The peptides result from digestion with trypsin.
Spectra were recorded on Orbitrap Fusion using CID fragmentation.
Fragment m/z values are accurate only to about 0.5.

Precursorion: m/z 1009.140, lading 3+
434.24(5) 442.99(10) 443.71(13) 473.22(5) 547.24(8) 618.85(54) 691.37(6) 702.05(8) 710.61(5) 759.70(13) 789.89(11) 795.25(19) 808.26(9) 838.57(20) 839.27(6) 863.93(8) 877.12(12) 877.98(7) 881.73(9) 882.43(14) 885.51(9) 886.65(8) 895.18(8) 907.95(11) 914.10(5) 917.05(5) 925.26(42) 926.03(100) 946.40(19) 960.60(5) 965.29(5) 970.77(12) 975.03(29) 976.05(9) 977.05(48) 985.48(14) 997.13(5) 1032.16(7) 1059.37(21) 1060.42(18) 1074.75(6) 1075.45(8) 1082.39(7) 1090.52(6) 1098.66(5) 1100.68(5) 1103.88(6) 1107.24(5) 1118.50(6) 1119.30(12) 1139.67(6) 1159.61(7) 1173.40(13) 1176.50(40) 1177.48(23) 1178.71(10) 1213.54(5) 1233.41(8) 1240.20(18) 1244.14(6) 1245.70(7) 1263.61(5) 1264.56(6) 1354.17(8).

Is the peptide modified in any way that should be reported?
Affirmative: acetylation on the N-terminus, oxidation on M1, phosphorylation on S16 and a TMT 6/10/11-plex tag on K25.

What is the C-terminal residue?
K = lysine.

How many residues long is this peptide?
The peptide is 25 residues long.

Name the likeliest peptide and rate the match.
{"(ac)-M(ox)EDIDQSSLVSSSADS(ph)PPRPPPAFK(tmt)": "98%"}

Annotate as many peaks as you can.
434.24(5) [?] 442.99(10) [?] 443.71(13) [?] 473.22(5) [?] 547.24(8) [b4+] 618.85(54) [y9++] 691.37(6) [y4+] 702.05(8) [?] 710.61(5) [?] 759.70(13) [?] 789.89(11) [?] 795.25(19) [y12++] 808.26(9) [?] 838.57(20) [y13++] 839.27(6) [?] 863.93(8) [?] 877.12(12) [b7+] 877.98(7) [b7+ iso1] 881.73(9) [?] 882.43(14) [y14++] 885.51(9) [y6+] 886.65(8) [?] 895.18(8) [b17-H3PO4++] 907.95(11) [?] 914.10(5) [?] 917.05(5) [?] 925.26(42) [y15++] 926.03(100) [?] 946.40(19) [?] 960.60(5) [?] 965.29(5) [?] 970.77(12) [?] 975.03(29) [y16++] 976.05(9) [?] 977.05(48) [?] 985.48(14) [?] 997.13(5) [?] 1032.16(7) [?] 1059.37(21) [b9-H2O+] 1060.42(18) [?] 1074.75(6) [?] 1075.45(8) [y18++] 1082.39(7) [?] 1090.52(6) [?] 1098.66(5) [?] 1100.68(5) [?] 1103.88(6) [?] 1107.24(5) [?] 1118.50(6) [y19++] 1119.30(12) [b20++ or b21-H3PO4++] 1139.67(6) [?] 1159.61(7) [?] 1173.40(13) [y20-H2O++] 1176.50(40) [b10+] 1177.48(23) [b10+ iso1] 1178.71(10) [?] 1213.54(5) [?] 1233.41(8) [?] 1240.20(18) [y21++] 1244.14(6) [?] 1245.70(7) [?] 1263.61(5) [?] 1264.56(6) [?] 1354.17(8) [y23++].

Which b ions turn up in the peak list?
b4, b7 and b10.

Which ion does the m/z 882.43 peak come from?
The annotation at m/z 882.43 is y14++, which stands for the last 14 residues (SSADSPPRPPPAFK), charge 2+.